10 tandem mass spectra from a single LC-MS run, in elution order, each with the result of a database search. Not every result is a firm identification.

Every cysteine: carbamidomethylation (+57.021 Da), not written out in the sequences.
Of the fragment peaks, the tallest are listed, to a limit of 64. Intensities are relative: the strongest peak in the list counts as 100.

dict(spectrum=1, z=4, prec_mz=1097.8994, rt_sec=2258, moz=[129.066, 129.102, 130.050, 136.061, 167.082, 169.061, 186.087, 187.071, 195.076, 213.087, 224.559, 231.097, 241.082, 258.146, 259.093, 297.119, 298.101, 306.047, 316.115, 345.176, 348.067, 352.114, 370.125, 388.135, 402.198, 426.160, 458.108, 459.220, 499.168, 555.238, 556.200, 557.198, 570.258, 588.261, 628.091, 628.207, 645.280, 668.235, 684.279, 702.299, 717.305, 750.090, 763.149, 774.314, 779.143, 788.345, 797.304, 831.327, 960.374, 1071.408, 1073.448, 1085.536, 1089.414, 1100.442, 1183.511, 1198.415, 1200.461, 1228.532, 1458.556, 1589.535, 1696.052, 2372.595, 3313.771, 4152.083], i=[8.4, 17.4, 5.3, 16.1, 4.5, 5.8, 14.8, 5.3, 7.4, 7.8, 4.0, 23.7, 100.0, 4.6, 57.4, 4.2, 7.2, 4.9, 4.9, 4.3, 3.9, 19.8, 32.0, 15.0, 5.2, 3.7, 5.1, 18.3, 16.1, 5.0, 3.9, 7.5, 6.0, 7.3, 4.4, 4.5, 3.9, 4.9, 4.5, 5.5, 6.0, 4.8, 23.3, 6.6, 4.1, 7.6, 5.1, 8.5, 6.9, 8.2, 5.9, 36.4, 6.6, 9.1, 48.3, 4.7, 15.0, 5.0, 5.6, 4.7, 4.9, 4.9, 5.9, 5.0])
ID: EEEEEGEKEEEEEGQEEEEEEDEGVKS[+79.9663]DQAEEGGS[+79.9663]EK [90%]
Modified residues: phosphorylation on S27 and phosphorylation on S35; Monoisotopic mass: 4387.5705 Da; Explained intensity: 56%; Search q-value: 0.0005; Protein: Neurofilament medium polypeptide (Nefm, P08553)
Labelled peaks:
- y(1)-H2O, 129.102
- internal EG-H2O, 169.061
- internal GQ, 186.087
- internal EG, 187.071
- a(2), 231.097
- b(2)-H2O, 241.082
- y(2)-H2O, 258.146
- b(2), 259.093
- internal EEG-H2O, 298.101
- internal EEG, 316.115
- y(3)-H3PO4, 345.176
- b(3)-H2O, 370.125
- b(3), 388.135
- y(4)-H3PO4, 402.198
- y(5)-H3PO4, 459.220
- b(4)-H2O, 499.168
- y(10)-H2O^2, 556.200
- y(5), 557.198
- y(6)-H3PO4, 588.261
- b(5)-H2O, 628.207
- y(6)-H2O, 668.235
- y(7)-H3PO4, 717.305
- y(8)-H3PO4, 788.345
- b(8), 960.374
- b(9)-H2O, 1071.408
- b(9), 1089.414
- b(10)-H2O, 1200.461

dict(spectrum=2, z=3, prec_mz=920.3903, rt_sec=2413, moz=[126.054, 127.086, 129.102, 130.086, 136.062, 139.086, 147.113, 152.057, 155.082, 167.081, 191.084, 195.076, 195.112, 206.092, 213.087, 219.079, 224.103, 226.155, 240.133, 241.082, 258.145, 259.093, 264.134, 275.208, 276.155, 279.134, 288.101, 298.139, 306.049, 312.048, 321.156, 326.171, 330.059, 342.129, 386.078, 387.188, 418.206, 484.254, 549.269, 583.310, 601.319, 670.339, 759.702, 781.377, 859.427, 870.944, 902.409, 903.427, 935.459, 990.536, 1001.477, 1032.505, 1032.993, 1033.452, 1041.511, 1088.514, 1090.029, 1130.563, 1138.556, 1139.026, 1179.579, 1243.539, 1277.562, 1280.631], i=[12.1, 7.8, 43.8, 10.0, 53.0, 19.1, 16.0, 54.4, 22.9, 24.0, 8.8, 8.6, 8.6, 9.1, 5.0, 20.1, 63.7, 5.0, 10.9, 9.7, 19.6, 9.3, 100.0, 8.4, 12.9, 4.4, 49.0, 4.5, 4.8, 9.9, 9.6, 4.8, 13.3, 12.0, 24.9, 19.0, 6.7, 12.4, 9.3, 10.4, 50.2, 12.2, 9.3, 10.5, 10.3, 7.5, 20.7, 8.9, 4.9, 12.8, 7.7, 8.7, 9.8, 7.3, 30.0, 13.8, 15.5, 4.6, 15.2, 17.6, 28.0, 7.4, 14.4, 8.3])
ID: M[+15.9949]AS[+79.9663]PPPSGPPSAAHTPFHQS[+79.9663]PVEEK [90%]
Modified residues: oxidation on M1, phosphorylation on S3 and phosphorylation on S20; Monoisotopic mass: 2758.1499 Da; Explained intensity: 42%; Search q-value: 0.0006; Protein: Microtubule-associated protein 1A (Map1a, Q9QYR6)
Labelled peaks:
- y(1)-H2O, 129.102
- y(1)-NH3, 130.086
- y(1), 147.113
- b(2)-CH4SO, 155.082
- a(2), 191.084
- b(2), 219.079
- y(2)-H2O, 258.145
- y(2), 276.155
- b(3)-H3PO4, 288.101
- internal PVE, 326.171
- b(3), 386.078
- y(3)-H2O, 387.188
- y(5)-H2O, 583.310
- y(5), 601.319
- y(6)-H3PO4, 670.339
- y(8)-H3PO4, 935.459
- y(20)-H3PO4^2, 1041.511
- y(21)-H3PO4^2, 1090.029
- y(22)-H3PO4^2, 1138.556
- y(21)^2, 1139.026
- y(10)-H3PO4, 1179.579
- y(10), 1277.562
- y(11)-H3PO4, 1280.631

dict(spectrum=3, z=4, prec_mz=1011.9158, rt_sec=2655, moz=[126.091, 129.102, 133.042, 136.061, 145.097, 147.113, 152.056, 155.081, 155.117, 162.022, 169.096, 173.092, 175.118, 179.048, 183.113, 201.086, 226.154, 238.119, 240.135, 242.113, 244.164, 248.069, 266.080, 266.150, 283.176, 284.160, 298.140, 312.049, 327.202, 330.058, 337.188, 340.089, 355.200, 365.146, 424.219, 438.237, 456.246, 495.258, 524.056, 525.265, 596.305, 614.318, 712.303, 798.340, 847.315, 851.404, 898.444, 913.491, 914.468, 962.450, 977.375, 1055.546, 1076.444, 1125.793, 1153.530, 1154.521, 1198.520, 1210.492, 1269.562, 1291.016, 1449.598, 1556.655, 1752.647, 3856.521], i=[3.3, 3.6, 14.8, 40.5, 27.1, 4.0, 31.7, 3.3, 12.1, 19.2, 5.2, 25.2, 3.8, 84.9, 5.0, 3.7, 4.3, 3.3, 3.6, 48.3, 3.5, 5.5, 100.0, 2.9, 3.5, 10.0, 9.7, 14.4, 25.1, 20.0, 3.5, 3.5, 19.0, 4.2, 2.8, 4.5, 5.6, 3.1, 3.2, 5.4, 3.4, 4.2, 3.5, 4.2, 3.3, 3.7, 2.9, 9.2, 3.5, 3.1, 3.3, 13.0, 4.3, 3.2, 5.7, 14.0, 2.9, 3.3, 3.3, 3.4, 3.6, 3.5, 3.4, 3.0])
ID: TAS[+79.9663]LTSASSVDGSRPQPCAHSDSSEGMGQVNHTMEVSC [85%]
Modified residues: phosphorylation on S3; Monoisotopic mass: 4043.6391 Da; Explained intensity: 51%; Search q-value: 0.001; Protein: Protein NDRG4 (Ndrg4, Q8BTG7)
Labelled peaks:
- immonium C(cam), 133.042
- a(2), 145.097
- b(2)-H2O, 155.081
- b(2), 173.092
- y(1), 179.048
- b(3)-H3PO4, 242.113
- y(2)-H2O, 248.069
- y(2), 266.080
- b(3), 340.089
- b(4)-H3PO4, 355.200
- y(3), 365.146
- b(5)-H3PO4, 456.246
- b(7)-H3PO4, 614.318
- b(7), 712.303
- y(8), 977.375
- y(9), 1076.444
- y(22)^2, 1210.492
- y(13), 1449.598

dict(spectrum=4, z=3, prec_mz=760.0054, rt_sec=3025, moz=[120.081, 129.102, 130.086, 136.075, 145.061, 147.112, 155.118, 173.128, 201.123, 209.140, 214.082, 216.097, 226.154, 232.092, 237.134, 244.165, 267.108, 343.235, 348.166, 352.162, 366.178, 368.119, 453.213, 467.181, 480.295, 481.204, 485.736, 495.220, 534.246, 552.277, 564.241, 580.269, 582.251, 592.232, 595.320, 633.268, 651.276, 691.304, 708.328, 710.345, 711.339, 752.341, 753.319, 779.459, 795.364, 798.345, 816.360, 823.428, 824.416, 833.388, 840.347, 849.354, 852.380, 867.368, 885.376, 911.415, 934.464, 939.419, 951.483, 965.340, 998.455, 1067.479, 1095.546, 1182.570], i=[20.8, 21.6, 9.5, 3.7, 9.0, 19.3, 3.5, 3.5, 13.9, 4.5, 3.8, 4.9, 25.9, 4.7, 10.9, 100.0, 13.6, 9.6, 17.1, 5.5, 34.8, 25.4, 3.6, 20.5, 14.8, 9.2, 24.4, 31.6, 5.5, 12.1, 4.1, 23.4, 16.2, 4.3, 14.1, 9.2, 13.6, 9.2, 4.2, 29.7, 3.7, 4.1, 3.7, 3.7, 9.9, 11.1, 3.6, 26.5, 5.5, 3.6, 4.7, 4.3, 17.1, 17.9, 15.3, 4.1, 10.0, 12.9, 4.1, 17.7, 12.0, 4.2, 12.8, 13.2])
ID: DLHESS[+79.9663]FSLSGSQIDDHVPK [70%]; alternatively DLHESSFS[+79.9663]LSGSQIDDHVPK [20%]; alternatively DLHES[+79.9663]SFSLSGSQIDDHVPK [10%]
Same sequence; the site is what is uncertain.
Protein: Dihydropyrimidinase-related protein 5 (Dpysl5, Q9EQF6)
Labelled peaks (best match):
- immonium F, 120.081
- y(1)-H2O, 129.102
- y(1)-NH3, 130.086
- internal SG, 145.061
- y(1), 147.112
- a(2), 201.123
- internal HV-CO, 209.140
- internal SGS-H2O, 214.082
- internal SQ, 216.097
- y(2)-H2O, 226.154
- internal SGS, 232.092
- internal HV, 237.134
- y(2), 244.165
- internal HE, 267.108
- y(3), 343.235
- b(3)-H2O, 348.166
- internal DHV, 352.162
- b(3), 366.178
- internal DDH, 368.119
- y(4), 480.295
- internal IDDH, 481.204
- b(4), 495.220
- b(5)-H2O, 564.241
- b(5), 582.251
- b(10)^2, 592.232
- y(5), 595.320
- b(6)-H3PO4, 651.276
- y(6), 710.345
- b(7)-H3PO4, 798.345
- y(7), 823.428
- b(8)-H3PO4, 885.376
- y(8)-NH3, 934.464
- y(8), 951.483
- b(8)-H2O, 965.340
- b(9)-H3PO4, 998.455
- y(10), 1095.546
- y(11), 1182.570

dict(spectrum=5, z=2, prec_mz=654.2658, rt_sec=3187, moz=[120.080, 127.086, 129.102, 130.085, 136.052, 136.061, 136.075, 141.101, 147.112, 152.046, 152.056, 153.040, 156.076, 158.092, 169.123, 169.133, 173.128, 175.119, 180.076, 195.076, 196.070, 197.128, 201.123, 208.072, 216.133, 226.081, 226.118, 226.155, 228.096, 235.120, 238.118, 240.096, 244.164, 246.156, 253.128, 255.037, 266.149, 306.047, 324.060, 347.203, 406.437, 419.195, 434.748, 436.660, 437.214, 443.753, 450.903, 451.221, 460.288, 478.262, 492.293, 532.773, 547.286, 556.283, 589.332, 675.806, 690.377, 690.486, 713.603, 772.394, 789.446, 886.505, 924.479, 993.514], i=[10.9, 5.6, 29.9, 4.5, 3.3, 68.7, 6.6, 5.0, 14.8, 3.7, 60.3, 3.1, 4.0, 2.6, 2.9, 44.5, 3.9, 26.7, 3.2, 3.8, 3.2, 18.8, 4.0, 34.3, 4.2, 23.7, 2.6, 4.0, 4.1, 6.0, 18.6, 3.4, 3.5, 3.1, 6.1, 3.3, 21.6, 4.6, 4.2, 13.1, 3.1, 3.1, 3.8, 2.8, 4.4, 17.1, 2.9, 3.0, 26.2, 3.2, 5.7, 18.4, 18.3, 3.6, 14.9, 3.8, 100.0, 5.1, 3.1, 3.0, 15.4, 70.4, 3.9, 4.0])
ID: S[+79.9663]SS[+79.9663]PVTELTAR [50%]; alternatively SS[+79.9663]S[+79.9663]PVTELTAR [45%]
Same sequence; the site is what is uncertain.
Protein: Serine/arginine repetitive matrix protein 2 (Srrm2, Q8BTI8)
Labelled peaks (best match):
- y(1)-NH3, 158.092
- y(1), 175.119
- y(2), 246.156
- b(2), 255.037
- b(3)-H3PO4, 324.060
- y(3), 347.203
- y(8)-H2O^2, 434.748
- y(8)^2, 443.753
- y(4), 460.288
- y(9)-H3PO4^2, 478.262
- y(5), 589.332
- y(6), 690.377
- y(7), 789.446
- y(8), 886.505

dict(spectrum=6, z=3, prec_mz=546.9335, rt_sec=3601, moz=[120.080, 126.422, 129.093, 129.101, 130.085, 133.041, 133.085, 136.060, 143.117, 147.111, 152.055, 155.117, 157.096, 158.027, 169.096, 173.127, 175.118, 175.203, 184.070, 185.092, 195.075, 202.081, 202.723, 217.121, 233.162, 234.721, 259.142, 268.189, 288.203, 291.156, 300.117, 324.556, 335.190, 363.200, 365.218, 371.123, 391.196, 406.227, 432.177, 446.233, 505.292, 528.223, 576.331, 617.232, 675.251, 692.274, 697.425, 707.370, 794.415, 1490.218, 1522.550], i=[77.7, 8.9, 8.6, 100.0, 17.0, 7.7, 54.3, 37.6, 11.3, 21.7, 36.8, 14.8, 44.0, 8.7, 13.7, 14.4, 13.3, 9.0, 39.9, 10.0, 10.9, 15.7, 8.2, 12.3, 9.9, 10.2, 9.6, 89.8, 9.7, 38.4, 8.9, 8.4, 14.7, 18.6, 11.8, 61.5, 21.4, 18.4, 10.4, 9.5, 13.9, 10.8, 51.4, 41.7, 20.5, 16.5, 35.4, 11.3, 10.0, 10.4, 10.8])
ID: QPS[+79.9663]IELPSMAVASTK [95%]
Modified residues: phosphorylation on S3; Monoisotopic mass: 1637.7736 Da; Explained intensity: 25%; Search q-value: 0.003; Protein: Lymphocyte-specific protein 1 (Lsp1, P19973)
Labelled peaks:
- y(1)-H2O, 129.101
- y(1)-NH3, 130.085
- y(1), 147.111
- y(3), 335.190
- y(4), 406.227
- y(9)^2, 446.233
- y(5), 505.292
- y(6), 576.331
- b(5)-H2O, 617.232
- y(7), 707.370

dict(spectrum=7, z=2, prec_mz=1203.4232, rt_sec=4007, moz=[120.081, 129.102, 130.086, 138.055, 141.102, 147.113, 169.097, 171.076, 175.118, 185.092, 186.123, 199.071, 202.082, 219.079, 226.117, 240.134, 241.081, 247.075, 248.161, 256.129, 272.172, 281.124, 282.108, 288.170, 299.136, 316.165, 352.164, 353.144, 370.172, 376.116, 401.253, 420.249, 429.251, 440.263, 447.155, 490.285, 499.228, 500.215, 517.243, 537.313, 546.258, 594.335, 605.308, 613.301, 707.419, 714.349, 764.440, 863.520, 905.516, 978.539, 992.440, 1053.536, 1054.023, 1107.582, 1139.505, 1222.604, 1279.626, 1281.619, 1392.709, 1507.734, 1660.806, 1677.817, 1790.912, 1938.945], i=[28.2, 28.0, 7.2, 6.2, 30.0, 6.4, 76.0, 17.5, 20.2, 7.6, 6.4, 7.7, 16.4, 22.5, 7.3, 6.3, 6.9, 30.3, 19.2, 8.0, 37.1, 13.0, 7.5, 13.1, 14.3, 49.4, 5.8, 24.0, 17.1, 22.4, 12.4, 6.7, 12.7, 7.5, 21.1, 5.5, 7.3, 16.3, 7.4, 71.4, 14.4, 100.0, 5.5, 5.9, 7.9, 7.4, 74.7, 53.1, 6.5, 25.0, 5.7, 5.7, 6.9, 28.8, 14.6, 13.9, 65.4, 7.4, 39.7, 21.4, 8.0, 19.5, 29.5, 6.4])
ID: DMEAIS[+79.9663]EDT[+79.9663]DFEEEDEITK [90%]
Modified residues: phosphorylation on S6 and phosphorylation on T9; Monoisotopic mass: 2404.8430 Da; Explained intensity: 17%; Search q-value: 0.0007; Protein: AT-rich interactive domain-containing protein 4B (Arid4b, A2CG63)
Labelled peaks:
- immonium F, 120.081
- y(1)-H2O, 129.102
- y(1)-NH3, 130.086
- y(1), 147.113
- a(2), 219.079
- b(2), 247.075
- y(2), 248.161
- b(3), 376.116
- b(4), 447.155
- y(4), 490.285
- y(5), 605.308
- y(8), 992.440
- y(9), 1139.505

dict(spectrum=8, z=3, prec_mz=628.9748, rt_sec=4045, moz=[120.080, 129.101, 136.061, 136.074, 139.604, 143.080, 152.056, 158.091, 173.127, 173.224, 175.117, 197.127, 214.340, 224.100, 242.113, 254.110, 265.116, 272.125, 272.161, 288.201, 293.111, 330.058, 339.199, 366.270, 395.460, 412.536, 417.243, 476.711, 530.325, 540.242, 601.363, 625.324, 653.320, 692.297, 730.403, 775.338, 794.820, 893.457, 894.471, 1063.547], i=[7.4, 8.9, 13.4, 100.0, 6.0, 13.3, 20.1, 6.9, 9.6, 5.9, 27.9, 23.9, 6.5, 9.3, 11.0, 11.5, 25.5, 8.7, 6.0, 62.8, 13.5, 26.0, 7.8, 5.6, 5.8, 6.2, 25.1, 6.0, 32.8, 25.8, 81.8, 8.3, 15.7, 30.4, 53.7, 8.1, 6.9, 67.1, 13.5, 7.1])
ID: AAVPSGAS[+79.9663]TGIYEALELR [50%]; alternatively AAVPS[+79.9663]GASTGIYEALELR [35%]; alternatively AAVPSGAST[+79.9663]GIYEALELR [15%]
Same sequence; the site is what is uncertain.
Labelled peaks (best match):
- immonium Y, 136.074
- b(2), 143.080
- y(1)-NH3, 158.091
- y(1), 175.117
- internal VP, 197.127
- internal PSG-H2O, 224.100
- internal PSG, 242.113
- internal YE-CO, 265.116
- y(2), 288.201
- internal YE, 293.111
- b(4), 339.199
- y(3), 417.243
- y(4), 530.325
- y(5), 601.363
- y(6), 730.403
- y(7), 893.457

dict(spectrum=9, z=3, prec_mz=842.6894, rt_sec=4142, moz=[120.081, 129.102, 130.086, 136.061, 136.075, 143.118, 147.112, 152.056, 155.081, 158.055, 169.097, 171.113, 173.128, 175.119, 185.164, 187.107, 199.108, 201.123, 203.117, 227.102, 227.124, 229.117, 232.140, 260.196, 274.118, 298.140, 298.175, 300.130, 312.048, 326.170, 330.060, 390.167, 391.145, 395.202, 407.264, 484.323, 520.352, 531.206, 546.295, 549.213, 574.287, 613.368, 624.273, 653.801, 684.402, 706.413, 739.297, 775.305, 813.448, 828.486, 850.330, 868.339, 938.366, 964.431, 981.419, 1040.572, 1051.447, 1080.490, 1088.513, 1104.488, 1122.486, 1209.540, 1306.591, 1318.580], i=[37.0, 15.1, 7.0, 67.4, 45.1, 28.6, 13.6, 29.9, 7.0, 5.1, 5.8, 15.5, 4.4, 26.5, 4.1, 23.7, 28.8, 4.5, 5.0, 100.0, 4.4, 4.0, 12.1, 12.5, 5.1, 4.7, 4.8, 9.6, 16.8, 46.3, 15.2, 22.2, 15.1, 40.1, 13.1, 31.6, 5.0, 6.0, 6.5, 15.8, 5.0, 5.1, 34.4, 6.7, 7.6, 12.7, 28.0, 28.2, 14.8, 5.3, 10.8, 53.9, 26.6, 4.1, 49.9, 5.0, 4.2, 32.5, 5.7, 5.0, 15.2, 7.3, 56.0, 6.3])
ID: T[+79.9663]FCGTPEYLAPEVLEDNDYGR [55%]; alternatively TFCGT[+79.9663]PEYLAPEVLEDNDYGR [40%]
Same sequence; the site is what is uncertain.
Labelled peaks (best match):
- immonium F, 120.081
- immonium Y, 136.075
- internal AP, 169.097
- internal TP-CO, 171.113
- y(1), 175.119
- internal TP, 199.108
- internal EV-CO, 201.123
- internal PE, 227.102
- internal EV, 229.117
- y(2), 232.140
- internal APE, 298.140
- internal PEV, 326.170
- internal PEY, 390.167
- b(3)-H3PO4, 391.145
- y(3), 395.202
- b(5)-H3PO4, 549.213
- internal PEYLA, 574.287
- y(5), 624.273
- y(11)^2, 653.801
- y(6), 739.297
- b(7)-H3PO4, 775.305
- y(7)-H2O, 850.330
- y(7), 868.339
- b(8)-H3PO4, 938.366
- y(8), 981.419
- b(9)-H3PO4, 1051.447
- y(9), 1080.490
- b(10)-H3PO4, 1122.486
- y(10), 1209.540
- y(11), 1306.591

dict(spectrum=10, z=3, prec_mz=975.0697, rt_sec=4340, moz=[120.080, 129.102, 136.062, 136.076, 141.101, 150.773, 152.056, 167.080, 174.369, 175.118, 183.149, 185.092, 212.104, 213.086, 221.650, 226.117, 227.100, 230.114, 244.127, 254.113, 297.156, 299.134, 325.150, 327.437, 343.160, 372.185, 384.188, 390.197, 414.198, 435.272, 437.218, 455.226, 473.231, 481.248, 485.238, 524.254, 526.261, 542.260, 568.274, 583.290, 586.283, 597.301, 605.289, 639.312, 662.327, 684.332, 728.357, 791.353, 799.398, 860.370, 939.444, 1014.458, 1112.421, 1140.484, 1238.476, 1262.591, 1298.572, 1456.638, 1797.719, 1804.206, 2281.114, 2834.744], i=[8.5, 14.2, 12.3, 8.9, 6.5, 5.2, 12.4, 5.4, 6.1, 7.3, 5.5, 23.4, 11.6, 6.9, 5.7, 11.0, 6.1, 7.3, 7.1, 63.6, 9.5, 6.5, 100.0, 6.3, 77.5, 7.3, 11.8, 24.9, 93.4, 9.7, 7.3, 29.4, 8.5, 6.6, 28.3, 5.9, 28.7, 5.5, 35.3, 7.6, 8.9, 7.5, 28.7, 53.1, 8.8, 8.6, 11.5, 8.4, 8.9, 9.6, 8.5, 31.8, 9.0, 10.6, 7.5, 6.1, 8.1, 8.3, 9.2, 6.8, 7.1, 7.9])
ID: [+42.0106]-AASAAATAAASAATAASAASGS[+79.9663]PGS[+79.9663]GEGSAGGEK [70%]; alternatively [+42.0106]-AASAAATAAAS[+79.9663]AATAASAASGSPGS[+79.9663]GEGSAGGEK [10%]; alternatively [+42.0106]-AASAAATAAASAATAASAAS[+79.9663]GSPGS[+79.9663]GEGSAGGEK [5%]
Same sequence; the site is what is uncertain.
Protein: Transcription intermediary factor 1-beta (Trim28, Q62318)
Labelled peaks (best match):
- y(1)-H2O, 129.102
- b(2)-H2O, 167.080
- b(2), 185.092
- internal ASA-H2O, 212.104
- internal ASA, 230.114
- a(3), 244.127
- b(3)-H2O, 254.113
- b(4)-H2O, 325.150
- b(4), 343.160
- y(4)-H2O, 372.185
- y(4), 390.197
- b(5), 414.198
- b(6), 485.238
- b(7)-H2O, 568.274
- b(7), 586.283
- y(7), 605.289
- b(8)-H2O, 639.312
- b(9), 728.357
- y(9), 791.353
- b(10), 799.398
- y(10)-H3PO4, 860.370
- y(12)-H3PO4, 1014.458
- y(12), 1112.421
- y(14)-H3PO4, 1238.476
- y(21)-H3PO4, 1797.719

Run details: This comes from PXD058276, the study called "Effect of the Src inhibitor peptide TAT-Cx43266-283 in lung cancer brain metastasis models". Source organism: Mus musculus. Lysis in 8 M urea/HEPES with phosphatase inhibitors, reduction with DTT, alkylation with iodoacetamide, immobilized trypsin digestion, AssayMAP Bravo desalting and TiO2 phosphopeptide enrichment; LC-MS/MS on a Q Exactive. Sample details: extract: phosphopeptides (titanium dioxide enrichment). Proteins were digested with trypsin. The experiment used Q Exactive as its mass spectrometer.